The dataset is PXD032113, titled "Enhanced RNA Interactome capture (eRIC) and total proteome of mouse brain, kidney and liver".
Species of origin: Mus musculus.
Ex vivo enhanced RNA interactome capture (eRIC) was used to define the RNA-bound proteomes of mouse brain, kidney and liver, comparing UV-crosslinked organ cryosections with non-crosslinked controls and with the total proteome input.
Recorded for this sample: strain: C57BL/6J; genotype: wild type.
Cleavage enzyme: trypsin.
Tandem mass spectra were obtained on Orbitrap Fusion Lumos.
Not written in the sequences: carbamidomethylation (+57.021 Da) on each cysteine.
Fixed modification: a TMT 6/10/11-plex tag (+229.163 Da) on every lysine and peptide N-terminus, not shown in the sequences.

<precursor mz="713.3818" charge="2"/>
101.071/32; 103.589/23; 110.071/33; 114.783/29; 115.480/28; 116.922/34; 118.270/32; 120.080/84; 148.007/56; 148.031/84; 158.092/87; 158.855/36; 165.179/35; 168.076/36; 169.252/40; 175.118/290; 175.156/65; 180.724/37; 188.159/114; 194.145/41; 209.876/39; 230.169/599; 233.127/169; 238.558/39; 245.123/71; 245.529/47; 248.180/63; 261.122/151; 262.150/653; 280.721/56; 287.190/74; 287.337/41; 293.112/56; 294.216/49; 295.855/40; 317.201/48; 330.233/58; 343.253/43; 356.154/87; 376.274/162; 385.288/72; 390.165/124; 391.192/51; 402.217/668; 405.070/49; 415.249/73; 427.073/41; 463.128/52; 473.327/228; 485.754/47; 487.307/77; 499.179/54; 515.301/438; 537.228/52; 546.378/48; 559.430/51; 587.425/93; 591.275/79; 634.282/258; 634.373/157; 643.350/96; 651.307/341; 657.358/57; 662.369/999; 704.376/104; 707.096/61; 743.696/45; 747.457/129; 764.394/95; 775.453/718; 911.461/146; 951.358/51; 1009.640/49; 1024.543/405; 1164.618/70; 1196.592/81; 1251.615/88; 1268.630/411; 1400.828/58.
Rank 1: GDIFIPYESR (high)
Chemical formula: C63[13C]4H101N14[15N]O19; Source protein: Laminin subunit alpha-5 (Lama5, Q61001); Location: 1724-1733; Organism: Mus musculus; Precursor neutral mass: 1424.749 Da
Peak labels:
* 120.080 = F immonium
* 158.092 = y1-NH3
* 175.118 = y1
* 230.169 = intact tag
* 233.127 = internal-PY-CO
* 245.123 = y2-NH3
* 261.122 = internal-PY
* 262.150 = y2
* 287.190 = b1
* 293.112 = internal-YE
* 390.165 = internal-PYE
* 391.192 = y3
* 402.217 = b2
* 487.307 = a3
* 515.301 = b3
* 537.228 = y4-NH3
* 634.282 = y5-NH3
* 634.373 = a4
* 651.307 = y5
* 662.369 = b4
* 704.376 = precursor-H2O^2
* 747.457 = a5
* 764.394 = y6
* 775.453 = b5
* 911.461 = y7
* 1024.543 = y8
* 1164.618 = b8